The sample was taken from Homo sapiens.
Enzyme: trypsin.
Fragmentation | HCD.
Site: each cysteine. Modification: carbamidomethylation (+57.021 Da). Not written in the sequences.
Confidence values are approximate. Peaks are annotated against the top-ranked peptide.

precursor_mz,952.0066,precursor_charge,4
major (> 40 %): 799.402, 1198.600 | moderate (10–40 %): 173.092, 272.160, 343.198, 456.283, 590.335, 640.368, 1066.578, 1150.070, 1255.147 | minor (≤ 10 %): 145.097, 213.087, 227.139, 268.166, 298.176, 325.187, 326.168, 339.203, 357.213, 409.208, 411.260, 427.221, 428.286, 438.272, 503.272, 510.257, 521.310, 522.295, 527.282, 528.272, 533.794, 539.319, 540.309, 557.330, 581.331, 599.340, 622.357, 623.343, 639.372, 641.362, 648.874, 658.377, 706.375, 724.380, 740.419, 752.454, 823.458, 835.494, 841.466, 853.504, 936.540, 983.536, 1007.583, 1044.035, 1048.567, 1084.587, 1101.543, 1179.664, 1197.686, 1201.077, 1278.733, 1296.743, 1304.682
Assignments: 145.097 -> a2+ | 173.092 -> b2+ | 213.087 -> internal PD | 272.160 -> b3+ | 325.187 -> b4-H2O+ | 343.198 -> b4+ | 409.208 -> internal PPDV | 427.221 -> internal TPDI | 428.286 -> a5+ | 438.272 -> b5-H2O+ | 456.283 -> b5+ | 503.272 -> y4+ | 522.295 -> internal PPDVI | 539.319 -> b6-H2O+ | 557.330 -> b6+ | 639.372 -> internal PDITLV | 640.368 -> b7-H2O+ | 658.377 -> b7+ | 799.402 -> y21+++ | 983.536 -> b10+ | 1044.035 -> y18++ | 1066.578 -> b11-H2O+ | 1084.587 -> b11+ | 1101.543 -> y19++ | 1150.070 -> y20++ | 1179.664 -> b12-H2O+ | 1197.686 -> b12+ | 1198.600 -> y21++ | 1255.147 -> y22++ | 1278.733 -> b13-H2O+ | 1296.743 -> b13+ | 1304.682 -> y23++
Potential peptides:
1. TAVALTTPDITLVLPPDVIQQEASALREETEAWAR (0.90)
Elemental formula: C168H274N44O56
Monoisotopic mass: 3803.9945 Da
Mass error: +0.7 ppm
Explained intensity: 72%
Protein: Polyamine deacetylase HDAC10 (HDAC10, Q969S8)
Protein positions: 412-446
Organism: Homo sapiens
Observed mass: 3803.997 Da
Order not shown by the fragments: T1-A2, P8-I10, V18-E31, A32-R35